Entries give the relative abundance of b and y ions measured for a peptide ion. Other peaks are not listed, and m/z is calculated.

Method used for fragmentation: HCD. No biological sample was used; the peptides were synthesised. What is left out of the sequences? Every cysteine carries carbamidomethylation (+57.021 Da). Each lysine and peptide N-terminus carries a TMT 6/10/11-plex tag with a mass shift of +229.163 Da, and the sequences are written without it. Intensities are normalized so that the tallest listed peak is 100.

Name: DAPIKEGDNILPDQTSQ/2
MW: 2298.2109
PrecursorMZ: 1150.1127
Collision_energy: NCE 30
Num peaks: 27
147.076 7 y1
234.108 7 y2
335.156 3 y3
345.197 38 b1
416.234 20 b2
463.215 7 y4
513.287 2 b3
578.242 1 y5
626.371 7 b4
642.864 37 b8²⁺
675.294 100 y6
699.885 36 b9²⁺
756.427 56 b10²⁺
788.378 20 y7
812.969 87 b11²⁺
861.496 3 b12²⁺
919.009 33 b13²⁺
983.038 12 b14²⁺
1015.505 3 y9
1033.562 8 b15²⁺
1077.078 6 b16²⁺
1112.672 8 b6
1169.693 2 b7
1284.720 14 b8
1398.763 8 b9
1511.847 15 b10
1624.931 28 b11

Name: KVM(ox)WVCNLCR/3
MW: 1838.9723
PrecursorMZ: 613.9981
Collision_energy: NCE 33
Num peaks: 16
175.119 100 y1
294.218 44 b1²⁺
335.150 6 y2
343.752 44 b2²⁺
417.270 25 b3²⁺
448.234 6 y3
510.309 19 b4²⁺
559.843 25 b5²⁺
587.428 12 b1
639.859 12 b6²⁺
696.880 31 b7²⁺
722.307 44 y5
753.422 12 b8²⁺
821.376 25 y6
833.438 6 b9²⁺
1007.455 25 y7

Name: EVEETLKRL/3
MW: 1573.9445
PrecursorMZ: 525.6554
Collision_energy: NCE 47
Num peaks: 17
132.102 6 y1
288.203 13 y2
323.234 6 y3²⁺
359.213 100 b1
379.776 3 y4²⁺
430.300 35 y5²⁺
458.281 74 b2
494.821 10 y6²⁺
559.343 25 y7²⁺
587.324 80 b3
608.877 13 y8²⁺
644.382 18 b7²⁺
716.366 55 b4
817.414 23 b5
930.498 6 b6
1117.678 3 y7
1216.746 3 y8

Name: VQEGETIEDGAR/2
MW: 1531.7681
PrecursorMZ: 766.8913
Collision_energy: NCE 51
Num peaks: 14
175.119 94 y1
246.156 5 y2
303.178 100 y3
329.239 43 b1
418.204 9 y4
457.297 30 b2
547.247 3 y5
586.340 18 b3
643.361 18 b4
660.331 3 y6
761.379 3 y7
772.404 20 b5
873.452 5 b6
947.443 2 y9

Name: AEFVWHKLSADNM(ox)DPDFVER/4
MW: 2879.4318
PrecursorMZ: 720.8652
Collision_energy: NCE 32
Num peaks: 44
175.119 11 y1
301.207 1 b1
304.162 4 y2
381.693 32 y6²⁺
403.230 7 y3
430.250 6 b2
439.206 2 y7²⁺
452.932 42 b7³⁺
490.627 25 b8³⁺
500.266 14 b6²⁺
512.724 2 y8²⁺
519.638 19 b9³⁺
543.317 9 b10³⁺
550.298 28 y4
569.745 1 y9²⁺
577.318 16 b3
581.659 37 b11³⁺
619.674 35 b12³⁺
665.325 14 y5
668.685 17 b13³⁺
673.665 5 y15³⁺
676.387 34 b4
678.895 16 b7²⁺
707.028 58 b14³⁺
735.437 10 b8²⁺
735.691 3 y16³⁺
739.379 2 b15³⁺
762.378 100 y6
777.721 6 b16³⁺
778.953 6 b9²⁺
814.472 5 b10²⁺
862.466 15 b5
871.985 13 b11²⁺
877.405 16 y7
929.007 9 b12²⁺
941.464 8 y14²⁺
1002.524 2 b13²⁺
1009.994 3 y15²⁺
1024.440 2 y8
1060.038 5 b14²⁺
1138.483 3 y9
1253.510 2 y10
1324.547 2 y11
1411.579 2 y12

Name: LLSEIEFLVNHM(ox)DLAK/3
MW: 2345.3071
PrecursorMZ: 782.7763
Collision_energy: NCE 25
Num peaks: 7
480.263 100 y6²⁺
537.284 100 y7²⁺
675.424 50 y4
762.935 50 b11²⁺
822.459 50 y5
836.453 50 b12²⁺
914.540 50 b6

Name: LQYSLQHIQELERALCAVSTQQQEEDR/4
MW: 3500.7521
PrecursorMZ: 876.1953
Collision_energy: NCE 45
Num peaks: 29
175.119 84 y1
290.146 28 y2
343.254 51 b1
419.188 16 y3
471.313 75 b2
548.231 9 y4
550.309 11 b7²⁺
606.851 2 b8²⁺
634.376 48 b3
670.880 5 b9²⁺
676.290 9 y5
721.408 100 b4
735.401 7 b10²⁺
804.348 11 y6
834.492 48 b5
856.464 3 b12²⁺
895.926 4 y15²⁺
932.407 7 y7
962.551 59 b6
1033.454 8 y8
1071.545 5 b25³⁺
1099.610 7 b7
1120.487 19 y9
1145.540 4 y19²⁺
1202.082 3 y20²⁺
1219.555 6 y10
1290.592 5 y11
1450.623 4 y12
1634.744 4 y14

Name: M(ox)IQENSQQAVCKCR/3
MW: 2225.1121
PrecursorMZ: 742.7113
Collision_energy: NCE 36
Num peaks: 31
175.119 57 y1
335.150 22 y2
346.707 13 y3²⁺
377.206 48 b1
426.723 22 y4²⁺
476.257 22 y5²⁺
490.290 30 b2
511.775 26 y6²⁺
575.805 26 y7²⁺
618.348 35 b3
639.834 26 y8²⁺
692.407 13 y3
740.372 83 y10²⁺
747.391 30 b4
804.893 35 y11²⁺
852.438 65 y4
861.434 35 b5
868.922 78 y12²⁺
925.464 100 y13²⁺
948.466 26 b6
951.507 52 y5
1022.544 70 y6
1026.507 13 b13²⁺
1076.524 17 b7
1150.602 48 y7
1275.620 9 b9
1278.661 13 y8
1365.693 13 y9
1479.736 13 y10
1608.778 9 y11
1849.921 13 y13